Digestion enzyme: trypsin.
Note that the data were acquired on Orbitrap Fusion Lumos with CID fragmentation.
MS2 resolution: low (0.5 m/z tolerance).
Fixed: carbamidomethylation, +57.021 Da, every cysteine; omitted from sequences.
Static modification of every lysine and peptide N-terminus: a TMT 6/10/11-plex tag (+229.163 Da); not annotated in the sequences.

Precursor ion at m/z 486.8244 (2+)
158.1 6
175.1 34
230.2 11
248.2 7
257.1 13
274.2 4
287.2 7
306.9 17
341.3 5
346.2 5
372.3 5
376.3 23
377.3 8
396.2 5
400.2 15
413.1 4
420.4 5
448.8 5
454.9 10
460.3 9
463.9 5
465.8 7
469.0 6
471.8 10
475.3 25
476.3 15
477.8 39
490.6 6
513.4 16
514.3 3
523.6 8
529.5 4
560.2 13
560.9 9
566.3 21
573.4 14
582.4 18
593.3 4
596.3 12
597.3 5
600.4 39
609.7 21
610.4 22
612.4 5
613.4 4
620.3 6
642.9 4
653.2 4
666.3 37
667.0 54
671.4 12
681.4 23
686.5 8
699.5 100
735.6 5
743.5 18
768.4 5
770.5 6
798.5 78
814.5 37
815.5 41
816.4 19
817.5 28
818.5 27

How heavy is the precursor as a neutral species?
The m/z less the proton mass (1.00728), all multiplied by 2, is 971.634 Da.

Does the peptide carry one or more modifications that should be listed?
None.

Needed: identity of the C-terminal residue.
Arginine, R.

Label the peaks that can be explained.
158.1 (y1-17); 175.1 (y1); 274.2 (y2); 287.2 (b1); 372.3 (a2); 400.2 (b2); 460.3 (y4); 477.8 (parent-18^2+); 513.4 (b3); 514.3 (b3 isotope); 573.4 (y5); 582.4 (b4-18); 600.4 (b4); 671.4 (a5); 681.4 (b5-18); 686.5 (y6); 699.5 (b5); 770.5 (a6); 798.5 (b6)

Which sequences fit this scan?
  GLLSVVR, probability 0.99

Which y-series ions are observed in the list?
y1, y2, y4, y5 and y6.

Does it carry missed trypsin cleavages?
Missed cleavages: none.